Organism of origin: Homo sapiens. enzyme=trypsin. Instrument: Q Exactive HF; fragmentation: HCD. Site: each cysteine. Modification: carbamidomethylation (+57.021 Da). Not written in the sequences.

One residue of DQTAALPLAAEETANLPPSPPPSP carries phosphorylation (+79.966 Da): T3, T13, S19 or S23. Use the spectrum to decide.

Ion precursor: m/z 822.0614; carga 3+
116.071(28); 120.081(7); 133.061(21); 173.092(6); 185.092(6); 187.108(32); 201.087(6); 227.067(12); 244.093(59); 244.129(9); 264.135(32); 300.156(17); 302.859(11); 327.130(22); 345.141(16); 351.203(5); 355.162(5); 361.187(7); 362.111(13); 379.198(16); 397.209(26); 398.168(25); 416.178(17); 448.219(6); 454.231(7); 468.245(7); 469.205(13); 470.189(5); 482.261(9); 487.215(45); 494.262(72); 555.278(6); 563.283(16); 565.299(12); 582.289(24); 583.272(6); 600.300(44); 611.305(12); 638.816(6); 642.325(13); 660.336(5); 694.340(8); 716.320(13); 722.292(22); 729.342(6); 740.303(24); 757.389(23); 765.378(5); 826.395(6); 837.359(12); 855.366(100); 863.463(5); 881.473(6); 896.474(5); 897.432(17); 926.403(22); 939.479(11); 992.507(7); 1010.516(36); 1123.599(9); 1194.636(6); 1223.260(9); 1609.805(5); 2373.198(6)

The site is S19, and the peptide is written DQTAALPLAAEETANLPPS(+79.97)PPPSP. The assignment to S19 agrees with y3 at 300.156, y4 at 397.209 and y5 at 494.262, while the assignment to S23 does not. Placement on S19 fits y8 at 855.366 and b16 at 1609.805; placement on T13 does not. Putting the modification on S19 matches b5 at 487.215, b6 at 600.300 and y8 at 855.366; putting it on T3 does not.

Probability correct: 85%
Lower-ranked matches: DQTAALPLAEAETANLPPS(+79.97)PPPSP | 10%
Annotated peaks for the first candidate: 116.071 is y1 | 173.092 is int. TA | 185.092 is y2-H2O | 201.087 is int. AE | 227.067 is b2-NH3 | 244.093 is b2 | 244.129 is int. TAA | 300.156 is y3 | 327.130 is b3-H2O | 345.141 is b3 | 362.111 is int. PPS(+79.97) | 379.198 is y4-H2O | 397.209 is y4 | 398.168 is b4-H2O | 416.178 is b4 | 469.205 is b5-H2O | 470.189 is b5-NH3 | 482.261 is int. PLAAE | 487.215 is b5 | 494.262 is y5 | 563.283 is y6-H3PO4 | 582.289 is b6-H2O | 583.272 is b6-NH3 | 600.300 is b6 | 611.305 is int. PLAAEE | 660.336 is y7-H3PO4 | 740.303 is y7-H2O | 757.389 is y8-H3PO4 | 837.359 is y8-H2O | 855.366 is y8 | 863.463 is b9-H2O | 881.473 is b9 | 1609.805 is b16